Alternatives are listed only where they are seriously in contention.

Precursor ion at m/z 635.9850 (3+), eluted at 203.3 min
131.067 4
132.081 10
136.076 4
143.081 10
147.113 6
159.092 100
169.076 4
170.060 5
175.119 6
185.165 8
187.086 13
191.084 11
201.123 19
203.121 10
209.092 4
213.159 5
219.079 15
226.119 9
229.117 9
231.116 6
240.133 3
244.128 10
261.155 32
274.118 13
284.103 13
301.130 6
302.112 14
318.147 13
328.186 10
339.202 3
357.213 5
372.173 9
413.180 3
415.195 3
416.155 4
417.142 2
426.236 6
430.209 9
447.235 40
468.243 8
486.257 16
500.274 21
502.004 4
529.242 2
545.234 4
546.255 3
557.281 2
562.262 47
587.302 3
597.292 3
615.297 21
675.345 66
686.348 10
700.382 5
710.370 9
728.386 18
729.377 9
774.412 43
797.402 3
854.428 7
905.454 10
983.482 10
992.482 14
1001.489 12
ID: DLKEELWSMVIDWNK
Match probability: 99%
Other possibilities: -
Modifications: none; Monoisotopic mass: 1904.9342 Da; Explained intensity: 83%; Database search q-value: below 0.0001; Taxon: Schistosoma mansoni; Precursor neutral mass: 1904.933 Da; Order not fixed by the main ion series: D1-L2
Fragment assignments:
131.067 4 ?
132.081 10 ?
136.076 4 ?
143.081 10 ?
147.113 6 y1
159.092 100 imm. W
169.076 4 ?
170.060 5 ?
175.119 6 ?
185.165 8 int. VI-CO
187.086 13 ?
191.084 11 int. SM-CO
201.123 19 a2
203.121 10 int. MV-CO
209.092 4 ?
213.159 5 int. VI
219.079 15 int. SM
226.119 9 ?
229.117 9 b2
231.116 6 int. MV
240.133 3 ?
244.128 10 y2-NH3
261.155 32 y2
274.118 13 int. WS
284.103 13 ?
301.130 6 int. WN
302.112 14 int. DW
318.147 13 int. SMV
328.186 10 int. VID
339.202 3 b3-H2O
357.213 5 b3
372.173 9 int. EEL
413.180 3 ?
415.195 3 int. IDW
416.155 4 int. DWN
417.142 2 ?
426.236 6 ?
430.209 9 y3-NH3
447.235 40 y3
468.243 8 b4-H2O
486.257 16 b4
500.274 21 int. LKEE
502.004 4 ?
529.242 2 int. IDWN
545.234 4 y4-NH3
546.255 3 ?
557.281 2 ?
562.262 47 y4
587.302 3 a5
597.292 3 b5-H2O
615.297 21 b5
675.345 66 y5
686.348 10 ?
700.382 5 a6
710.370 9 b6-H2O
728.386 18 b6
729.377 9 ?
774.412 43 y6
797.402 3 ?
854.428 7 ?
905.454 10 y7
983.482 10 b8-H2O
992.482 14 y8
1001.489 12 b8

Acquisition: Species sampled: Schistosoma mansoni. Recorded for this sample: material: male posterior third (back end); time: adult, 45 days after mouse infection; sex: male. The digest was prepared with trypsin.